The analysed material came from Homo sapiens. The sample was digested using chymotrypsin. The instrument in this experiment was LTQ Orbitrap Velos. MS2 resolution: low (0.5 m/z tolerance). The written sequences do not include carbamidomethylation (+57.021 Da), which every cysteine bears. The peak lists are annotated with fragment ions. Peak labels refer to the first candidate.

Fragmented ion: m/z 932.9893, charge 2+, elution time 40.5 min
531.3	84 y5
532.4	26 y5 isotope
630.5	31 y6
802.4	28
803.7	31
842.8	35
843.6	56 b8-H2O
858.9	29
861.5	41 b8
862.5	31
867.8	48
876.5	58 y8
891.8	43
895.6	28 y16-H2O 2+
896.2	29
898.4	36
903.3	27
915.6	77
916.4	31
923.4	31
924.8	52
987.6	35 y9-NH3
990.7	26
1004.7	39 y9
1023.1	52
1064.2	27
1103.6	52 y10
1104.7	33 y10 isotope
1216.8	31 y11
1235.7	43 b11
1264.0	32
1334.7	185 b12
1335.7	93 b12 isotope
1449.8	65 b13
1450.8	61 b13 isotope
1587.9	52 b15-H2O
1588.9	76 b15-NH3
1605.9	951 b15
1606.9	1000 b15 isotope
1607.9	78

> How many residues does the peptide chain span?
Number of residues: 17.

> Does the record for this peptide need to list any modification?
Yes. To be listed: oxidation on M10.

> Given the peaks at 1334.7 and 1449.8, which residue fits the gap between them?
The spacing of 115.1 matches aspartate (D), whose residue mass is 115.0.

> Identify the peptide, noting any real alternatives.
GFSEVELVQM[Oxidation]VVDGVKL
Estimated confidence: 0.99

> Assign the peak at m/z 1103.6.
The signal at m/z 1103.6 corresponds to y10, namely the last 10 residues (VQMVVDGVKL), charge 1+.

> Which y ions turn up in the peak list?
y5, y6, y8, y9, y10 and y11.